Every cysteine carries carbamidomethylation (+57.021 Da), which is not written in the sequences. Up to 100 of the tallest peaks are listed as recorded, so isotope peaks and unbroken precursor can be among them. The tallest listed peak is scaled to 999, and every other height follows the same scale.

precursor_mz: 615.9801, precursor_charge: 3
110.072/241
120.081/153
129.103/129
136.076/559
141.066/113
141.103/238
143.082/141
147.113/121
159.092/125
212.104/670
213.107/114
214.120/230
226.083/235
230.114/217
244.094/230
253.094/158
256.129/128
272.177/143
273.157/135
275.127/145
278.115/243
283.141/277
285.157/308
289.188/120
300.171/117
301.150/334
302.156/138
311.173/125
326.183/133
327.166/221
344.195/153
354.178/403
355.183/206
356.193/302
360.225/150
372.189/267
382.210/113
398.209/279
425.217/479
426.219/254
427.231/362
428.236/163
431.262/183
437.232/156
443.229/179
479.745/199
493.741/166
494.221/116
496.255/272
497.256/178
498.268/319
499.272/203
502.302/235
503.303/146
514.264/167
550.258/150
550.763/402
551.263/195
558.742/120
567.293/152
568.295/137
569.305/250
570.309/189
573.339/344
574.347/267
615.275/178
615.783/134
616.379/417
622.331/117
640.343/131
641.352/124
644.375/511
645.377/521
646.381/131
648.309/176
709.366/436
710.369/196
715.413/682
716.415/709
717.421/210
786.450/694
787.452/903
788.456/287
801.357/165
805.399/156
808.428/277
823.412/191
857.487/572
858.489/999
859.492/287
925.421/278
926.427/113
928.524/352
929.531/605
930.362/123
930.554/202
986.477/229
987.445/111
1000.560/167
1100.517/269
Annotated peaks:
786.450 → y10
715.413 → y9
857.487 → y11
644.375 → y8
573.339 → y7
574.347 → y7 M+1
110.072 → imm. H
141.103 → a2
502.302 → y6
431.262 → y5
120.081 → imm. F
360.225 → y4
503.303 → y6 M+1
640.343 → y15++
129.103 → y1-H2O
147.113 → y1
289.188 → y3
Putative peptide: PAHFNHADVAAAAAAAAAAK
Confidence in the match: strong
Formula: C81H124N26O24; Error: -5.3 ppm; Backbone bonds with an ion: 11 of 19; Taxon: Homo sapiens; Residues the ladder does not order: P1-N5, H6-V9

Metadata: This one is from Homo sapiens. Peptides were fragmented with HCD.